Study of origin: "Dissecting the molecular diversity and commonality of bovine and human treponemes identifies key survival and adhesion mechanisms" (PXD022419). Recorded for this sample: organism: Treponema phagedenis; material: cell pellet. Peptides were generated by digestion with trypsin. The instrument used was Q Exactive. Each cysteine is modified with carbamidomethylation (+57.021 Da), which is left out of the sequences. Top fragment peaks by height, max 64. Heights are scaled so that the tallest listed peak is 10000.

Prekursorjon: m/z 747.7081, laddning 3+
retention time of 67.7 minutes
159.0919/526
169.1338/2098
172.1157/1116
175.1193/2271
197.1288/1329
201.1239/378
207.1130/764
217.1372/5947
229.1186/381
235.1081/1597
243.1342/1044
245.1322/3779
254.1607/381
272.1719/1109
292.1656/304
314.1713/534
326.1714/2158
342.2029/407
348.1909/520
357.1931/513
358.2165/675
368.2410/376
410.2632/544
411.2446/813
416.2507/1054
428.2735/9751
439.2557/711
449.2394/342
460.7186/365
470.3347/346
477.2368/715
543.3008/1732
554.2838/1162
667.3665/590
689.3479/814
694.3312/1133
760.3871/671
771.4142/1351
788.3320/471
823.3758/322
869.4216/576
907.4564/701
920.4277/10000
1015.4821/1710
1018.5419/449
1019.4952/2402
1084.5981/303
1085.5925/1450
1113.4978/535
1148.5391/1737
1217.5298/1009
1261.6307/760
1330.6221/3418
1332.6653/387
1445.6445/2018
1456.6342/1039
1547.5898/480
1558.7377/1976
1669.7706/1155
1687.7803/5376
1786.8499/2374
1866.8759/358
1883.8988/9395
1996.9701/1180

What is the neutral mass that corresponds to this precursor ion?
Evaluating 3 × (m/z − 1.00728) gives 2240.102 Da.

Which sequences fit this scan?
MLLPVEIDLSDEDIDDPRR
Estimated confidence: very strong

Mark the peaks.
169.1338  int PV-CO
175.1193  y1+
197.1288  int PV
201.1239  int LS
217.1372  a2+
229.1186  int VE
243.1342  int EI
245.1322  b2+
254.1607  int PR
326.1714  int PVE
342.2029  int VEI
358.2165  b3+
410.2632  y3-H2O+
411.2446  y3-NH3+
428.2735  y3+
439.2557  int LPVE
543.3008  y4+
554.2838  int PVEID
667.3665  int PVEIDL
771.4142  y6+
1015.4821  y8+
1330.6221  y11+
1445.6445  y12+
1558.7377  y13+
1669.7706  y14-H2O+
1687.7803  y14+
1786.8499  y15+
1866.8759  y16-NH3+
1883.8988  y16+
1996.9701  y17+
Probable co-eluting peptide: DFGLEQNSVEDVFASGEPTAK, 3+, precursor 747.35. Ions: y4+ 416.2507, y7+ 689.3479, y8+ 760.3871, y9+ 907.4564